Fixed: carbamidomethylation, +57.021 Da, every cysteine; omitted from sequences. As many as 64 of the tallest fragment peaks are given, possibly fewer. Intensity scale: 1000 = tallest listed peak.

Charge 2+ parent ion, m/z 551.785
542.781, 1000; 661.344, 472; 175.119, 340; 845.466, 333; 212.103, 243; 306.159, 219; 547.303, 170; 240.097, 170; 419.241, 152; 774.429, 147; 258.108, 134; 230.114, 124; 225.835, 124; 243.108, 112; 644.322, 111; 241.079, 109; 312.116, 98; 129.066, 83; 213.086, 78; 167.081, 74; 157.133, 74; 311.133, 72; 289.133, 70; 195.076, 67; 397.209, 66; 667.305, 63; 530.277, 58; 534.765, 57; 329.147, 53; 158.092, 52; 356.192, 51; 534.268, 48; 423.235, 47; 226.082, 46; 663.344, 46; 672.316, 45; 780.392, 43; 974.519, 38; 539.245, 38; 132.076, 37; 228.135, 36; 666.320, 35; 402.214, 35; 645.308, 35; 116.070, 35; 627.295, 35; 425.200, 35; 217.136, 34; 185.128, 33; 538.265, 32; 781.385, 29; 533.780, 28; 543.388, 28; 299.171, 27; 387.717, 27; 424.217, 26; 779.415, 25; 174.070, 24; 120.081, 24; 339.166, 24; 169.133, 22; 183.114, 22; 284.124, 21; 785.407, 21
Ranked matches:
- QEALNQLMR	secure
PTMs: none
Theoretical neutral mass: 1101.5601 Da
Matched intensity: 76%
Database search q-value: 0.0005
Protein's organism: Homo sapiens
Precursor neutral mass: 1101.555 Da
Order taken from the database: Q1-E2
Fragment assignments: 157.13: AL-CO internal; 158.09: y1-NH3; 175.12: y1; 185.13: AL internal; 228.14: LN internal; 230.11: a2; 240.10: b2-H2O; 241.08: b2-NH3; 243.11: NQ internal; 258.11: b2; 289.13: y2-NH3; 299.17: ALN internal; 306.16: y2; 311.13: b3-H2O; 312.12: b3-NH3; 329.15: b3; 356.19: LNQ internal; 387.72: y6++; 402.21: y3-NH3; 419.24: y3; 423.24: y7++; 424.22: b4-H2O; 425.20: b4-NH3; 530.28: y4-NH3; 538.27: b5-H2O; 539.25: b5-NH3; 542.78: parent-H2O++; 547.30: y4; 644.32: y5-NH3; 661.34: y5; 666.32: b6-H2O; 667.31: b6-NH3; 774.43: y6; 780.39: b7-NH3; 845.47: y7

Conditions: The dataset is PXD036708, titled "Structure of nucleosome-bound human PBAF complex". Organism of origin: Homo sapiens. Structural study of the recombinant 13-subunit human PBAF chromatin remodeling complex bound to an in vitro acetylated nucleosome in the ADP-BeF3 state. Cross-linking mass spectrometry of the PBAF-nucleosome complex supported cryo-EM model building; the three runs are repeat injections of one cross-linked sample. Experimental condition: strain: Expi293F; material: purified recombinant PBAF complex bound to acetylated nucleosome; treatment: DSS cross-linking with ADP-BeF3. Digestion protease: trypsin. MS instrument: Q Exactive | fragmentation: HCD.